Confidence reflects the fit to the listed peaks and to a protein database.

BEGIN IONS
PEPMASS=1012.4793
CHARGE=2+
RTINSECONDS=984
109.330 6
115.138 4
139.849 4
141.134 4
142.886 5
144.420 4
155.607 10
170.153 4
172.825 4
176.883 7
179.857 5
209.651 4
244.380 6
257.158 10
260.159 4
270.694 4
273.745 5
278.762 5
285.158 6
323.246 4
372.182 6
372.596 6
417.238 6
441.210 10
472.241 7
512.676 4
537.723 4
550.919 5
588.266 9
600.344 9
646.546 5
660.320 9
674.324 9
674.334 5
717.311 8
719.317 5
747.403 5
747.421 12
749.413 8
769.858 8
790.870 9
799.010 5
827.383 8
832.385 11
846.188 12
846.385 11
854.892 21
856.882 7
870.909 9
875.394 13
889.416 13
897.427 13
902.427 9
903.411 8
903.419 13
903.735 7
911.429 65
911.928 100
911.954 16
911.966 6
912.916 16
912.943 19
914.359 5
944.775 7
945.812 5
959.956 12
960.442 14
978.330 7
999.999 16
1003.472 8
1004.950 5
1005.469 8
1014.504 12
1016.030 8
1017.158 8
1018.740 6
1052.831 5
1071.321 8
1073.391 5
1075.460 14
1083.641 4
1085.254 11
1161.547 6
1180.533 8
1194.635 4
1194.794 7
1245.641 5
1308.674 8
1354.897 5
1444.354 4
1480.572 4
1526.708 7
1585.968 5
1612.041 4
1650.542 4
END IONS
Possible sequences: {"NAVSSEEKDDFKQETLPS": 0.99}
PTMs: none
Chemical formula: C85H134N22O35
Calculated monoisotopic mass: 2022.9382 Da
Precursor mass error: +2.9 ppm
Matched intensity: 38%
Cleavages seen: 11 of 17
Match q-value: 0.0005
Protein match: Osteopontin (Spp1, P10923)
Species: Mus musculus
Order taken from the database: N1-V3, S5-E6, K8-D9, F11-K12, Q13-E14
Peak annotations:
* 911.93 = b16++ isotope
* 911.43 = b16++
* 854.89 = b15++
* 960.44 = b9
* 1075.46 = b10
* 959.96 = b17++
* 846.39 = b15-NH3++
* 257.16 = a3
* 441.21 = b5-H2O
* 588.27 = b6
* 902.43 = b16-H2O++
* 717.31 = b7
* 827.38 = b8-H2O
* 1003.47 = prec-H2O++
* 472.24 = internal-QETL
* 372.18 = b4
* 417.24 = y4
* 285.16 = b3
* 1161.55 = y10-H2O
* 674.33 = y6

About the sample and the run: Organism of origin: Mus musculus. Recorded for this sample: material: plasma; extract: endogenous peptide extract. The peptides went into the measurement without being digested by a protease. Recorded on timsTOF HT.